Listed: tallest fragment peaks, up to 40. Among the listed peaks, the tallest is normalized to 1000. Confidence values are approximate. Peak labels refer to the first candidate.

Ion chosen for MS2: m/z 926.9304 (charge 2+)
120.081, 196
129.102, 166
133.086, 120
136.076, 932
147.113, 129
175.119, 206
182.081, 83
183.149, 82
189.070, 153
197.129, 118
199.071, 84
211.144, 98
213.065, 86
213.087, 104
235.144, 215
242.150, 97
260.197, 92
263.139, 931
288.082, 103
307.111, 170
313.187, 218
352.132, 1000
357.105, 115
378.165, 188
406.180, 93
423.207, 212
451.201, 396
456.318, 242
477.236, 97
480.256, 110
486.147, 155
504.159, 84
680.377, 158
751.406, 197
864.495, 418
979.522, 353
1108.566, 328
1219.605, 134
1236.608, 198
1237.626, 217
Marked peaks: {"120.08": "Imm-F", "175.12": "y1", "288.08": "b3", "357.11": "b4-H2O", "480.26": "y4", "486.15": "b5-H2O", "504.16": "b5", "680.38": "y6", "751.41": "y7", "864.50": "y8", "979.52": "y9", "1108.57": "y10", "1219.61": "y11-NH3"}
Putative peptide: DDGSEIQEN(+0.98)LASITGFR
How sure: 99%
Next best: none
Chemical formula: C77H121N21O32; Monoisotopic mass: 1851.8487 Da; Precursor mass error: -1.3 ppm; Matched intensity: 28%; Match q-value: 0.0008; Protein: Glutaredoxin-2, mitochondrial (LOC118272111, A0A2H1WWC3); Protein positions: 67-83; Observed mass: 1851.846 Da; Order not shown by the fragments: D1-G3, S4-E5, I6-Q7, S12-I13, T14-F16

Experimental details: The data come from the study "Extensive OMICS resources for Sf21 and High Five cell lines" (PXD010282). Organisms in this study: Spodoptera frugiperda and Trichoplusia ni. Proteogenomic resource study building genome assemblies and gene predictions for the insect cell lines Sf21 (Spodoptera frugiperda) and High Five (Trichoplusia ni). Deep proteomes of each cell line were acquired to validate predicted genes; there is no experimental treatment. Sample conditions: strain: Sf21; material: cells; extract: tryptic peptides, high pH reversed-phase prefractionated; method: MaxQuant Andromeda peak list, HCD FTMS. Digestion was done with trypsin. The peak lists were processed by MaxQuant, which moves fragments of known charge to their 1+ m/z.